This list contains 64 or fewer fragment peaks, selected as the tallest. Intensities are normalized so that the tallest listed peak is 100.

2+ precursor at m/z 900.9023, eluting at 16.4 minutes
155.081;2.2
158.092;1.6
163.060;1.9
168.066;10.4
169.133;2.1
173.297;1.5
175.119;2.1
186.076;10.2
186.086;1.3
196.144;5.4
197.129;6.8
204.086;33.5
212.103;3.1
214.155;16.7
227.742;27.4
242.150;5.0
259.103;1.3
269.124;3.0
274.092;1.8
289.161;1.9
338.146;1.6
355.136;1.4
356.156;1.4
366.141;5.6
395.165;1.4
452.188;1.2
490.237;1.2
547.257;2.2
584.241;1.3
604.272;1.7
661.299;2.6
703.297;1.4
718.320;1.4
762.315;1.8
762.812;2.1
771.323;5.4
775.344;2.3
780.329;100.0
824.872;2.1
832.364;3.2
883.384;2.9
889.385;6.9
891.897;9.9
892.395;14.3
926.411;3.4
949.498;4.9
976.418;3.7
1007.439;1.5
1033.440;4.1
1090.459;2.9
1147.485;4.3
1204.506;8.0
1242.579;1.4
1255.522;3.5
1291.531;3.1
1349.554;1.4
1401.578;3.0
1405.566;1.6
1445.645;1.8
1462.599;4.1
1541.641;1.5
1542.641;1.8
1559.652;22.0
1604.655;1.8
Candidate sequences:
- QIPGGGSGGGGSGGGGGGGGSGGGR	95%
Elemental formula: C67H109N29O30; Mass error: +0.3 ppm; Neutral mass: 1799.790 Da
Matched peaks:
155.081;2.2 [int PG]
158.092;1.6 [y1-NH3]
163.060;1.9 [?]
168.066;10.4 [?]
169.133;2.1 [?]
173.297;1.5 [?]
175.119;2.1 [y1]
186.076;10.2 [?]
186.086;1.3 [?]
196.144;5.4 [?]
197.129;6.8 [?]
204.086;33.5 [?]
212.103;3.1 [int PGG]
214.155;16.7 [a2]
227.742;27.4 [?]
242.150;5.0 [b2]
259.103;1.3 [int GGGS]
269.124;3.0 [int PGGG]
274.092;1.8 [?]
289.161;1.9 [y3]
338.146;1.6 [?]
355.136;1.4 [?]
356.156;1.4 [int PGGGS]
366.141;5.6 [?]
395.165;1.4 [?]
452.188;1.2 [?]
490.237;1.2 [y6]
547.257;2.2 [y7]
584.241;1.3 [?]
604.272;1.7 [?]
661.299;2.6 [y9]
703.297;1.4 [y21^2+]
718.320;1.4 [y10]
762.315;1.8 [?]
762.812;2.1 [?]
771.323;5.4 [y23-H2O^2+]
775.344;2.3 [y11]
780.329;100.0 [y23^2+]
824.872;2.1 [?]
832.364;3.2 [y12]
883.384;2.9 [?]
889.385;6.9 [y13]
891.897;9.9 [precursor-H2O^2+]
892.395;14.3 [precursor-NH3^2+]
926.411;3.4 [?]
949.498;4.9 [?]
976.418;3.7 [y14]
1007.439;1.5 [?]
1033.440;4.1 [y15]
1090.459;2.9 [y16]
1147.485;4.3 [y17]
1204.506;8.0 [y18]
1242.579;1.4 [?]
1255.522;3.5 [?]
1291.531;3.1 [y19]
1349.554;1.4 [?]
1401.578;3.0 [?]
1405.566;1.6 [y21]
1445.645;1.8 [?]
1462.599;4.1 [y22]
1541.641;1.5 [y23-H2O]
1542.641;1.8 [y23-H2O isotope]
1559.652;22.0 [y23]
1604.655;1.8 [?]

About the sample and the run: Peptides were generated by digestion with trypsin. MS2 fragmentation method: HCD.